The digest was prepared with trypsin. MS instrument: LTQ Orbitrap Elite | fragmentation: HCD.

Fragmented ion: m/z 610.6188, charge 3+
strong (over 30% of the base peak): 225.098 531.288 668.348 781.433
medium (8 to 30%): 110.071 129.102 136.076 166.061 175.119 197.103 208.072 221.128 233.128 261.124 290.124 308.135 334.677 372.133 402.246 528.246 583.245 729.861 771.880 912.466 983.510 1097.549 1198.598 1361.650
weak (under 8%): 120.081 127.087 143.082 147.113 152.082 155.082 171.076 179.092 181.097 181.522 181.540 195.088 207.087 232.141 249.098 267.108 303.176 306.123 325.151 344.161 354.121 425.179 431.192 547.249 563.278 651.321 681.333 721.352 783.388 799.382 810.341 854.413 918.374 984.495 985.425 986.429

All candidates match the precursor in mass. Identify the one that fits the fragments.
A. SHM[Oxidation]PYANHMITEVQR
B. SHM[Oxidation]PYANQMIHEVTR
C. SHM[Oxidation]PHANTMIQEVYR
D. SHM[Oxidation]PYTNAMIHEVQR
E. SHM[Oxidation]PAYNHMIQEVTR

Answer: D
Matching b and y ions: 10 for A, 7 for B, 6 for C, 17 for D and 6 for E.

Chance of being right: 99%
Annotation: y1 175.119; y2 303.176; y3 402.246; y4 531.288; y5 668.348; y5++ 334.677; y6 781.433; y7 912.466; y8 983.510; y9 1097.549; y10 1198.598; y11 1361.650; y11++ 681.333; y12++ 729.861; b2 225.098; b3 372.133; b8 918.374; y5-NH3 651.321; y12-NH3++ 721.352; b2-H2O 207.087; b3-CH4SO 308.135; b3-H2O 354.121; b9-CH4SO 985.425; a2 197.103; int PY-CO 233.128; int HE-H2O 249.098; int PY 261.124; int HE 267.108; int PYTNA 547.249; Imm-H 110.071; Imm-Y 136.076